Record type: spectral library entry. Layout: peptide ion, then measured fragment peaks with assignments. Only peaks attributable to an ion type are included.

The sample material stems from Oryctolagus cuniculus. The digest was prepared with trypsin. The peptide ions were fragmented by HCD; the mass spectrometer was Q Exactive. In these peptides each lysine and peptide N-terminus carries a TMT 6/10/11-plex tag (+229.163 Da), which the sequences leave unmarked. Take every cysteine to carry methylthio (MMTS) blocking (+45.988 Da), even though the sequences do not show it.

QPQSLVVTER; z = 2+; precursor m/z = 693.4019
158.092   9 y1-NH3+;
175.119   65 y1+;
201.123   7 internal-SL;
226.119   17 internal-PQ;
230.170   100 whole tag;
304.162   8 y2+;
313.152   9 internal-PQS;
330.233   66 a1+;
358.228   85 b1+;
388.183   9 y3-NH3+;
405.208   7 y3+;
426.237   8 internal-PQSL;
504.278   12 y4+;
525.303   10 internal-PQSLV;
603.342   10 y5+;
652.360   9 b4-H2O+;
670.371   27 b4+;
684.889   8 precursor-NH3++;
783.454   17 b5+;
803.461   14 y7+;
882.523   19 b6+;
931.513   8 y8+;
1028.572   78 y9+
Confidence: very high, 99%